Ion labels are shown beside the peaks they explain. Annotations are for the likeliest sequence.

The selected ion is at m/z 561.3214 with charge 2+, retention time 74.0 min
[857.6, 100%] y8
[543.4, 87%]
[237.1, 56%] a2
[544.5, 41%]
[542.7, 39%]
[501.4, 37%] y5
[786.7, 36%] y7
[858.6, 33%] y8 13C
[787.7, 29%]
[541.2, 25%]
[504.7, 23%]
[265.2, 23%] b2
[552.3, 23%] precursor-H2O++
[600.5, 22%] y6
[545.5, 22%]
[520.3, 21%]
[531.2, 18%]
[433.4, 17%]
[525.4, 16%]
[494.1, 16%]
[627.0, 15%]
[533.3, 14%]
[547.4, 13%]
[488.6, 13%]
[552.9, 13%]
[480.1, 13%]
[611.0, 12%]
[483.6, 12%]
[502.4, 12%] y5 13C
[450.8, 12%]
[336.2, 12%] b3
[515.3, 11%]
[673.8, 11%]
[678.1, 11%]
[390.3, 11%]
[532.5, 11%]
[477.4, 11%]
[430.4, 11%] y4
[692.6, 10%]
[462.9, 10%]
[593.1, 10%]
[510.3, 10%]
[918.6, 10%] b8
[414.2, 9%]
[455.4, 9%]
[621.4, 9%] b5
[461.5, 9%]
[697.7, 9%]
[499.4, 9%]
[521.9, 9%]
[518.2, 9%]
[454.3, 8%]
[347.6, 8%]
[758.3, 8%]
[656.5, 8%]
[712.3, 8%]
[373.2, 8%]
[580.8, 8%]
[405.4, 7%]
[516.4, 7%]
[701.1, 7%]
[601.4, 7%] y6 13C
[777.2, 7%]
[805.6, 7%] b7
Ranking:
#1 TYAWVAILGK (confidence 0.99)
Mods: none | Monoisotopic mass: 1120.6281 Da | Error: +0.1 ppm | Backbone bonds with an ion: 7 of 9 | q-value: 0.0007 | Organism: Clostridioides difficile | Precursor neutral mass: 1120.628 Da

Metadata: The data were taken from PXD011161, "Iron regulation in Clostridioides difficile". This one is from Clostridioides difficile 050-P50-2011. The sample: material: cells (cytoplasmic proteome); genotype: wild type; treatment: high iron; dose: 15 µM iron; time: exponential growth phase; medium: Clostridium difficile minimal medium (CDMM). Proteolysis was carried out with trypsin. These are CID spectra acquired on LTQ Orbitrap Elite. Expect fragment mass errors of up to 0.5 m/z.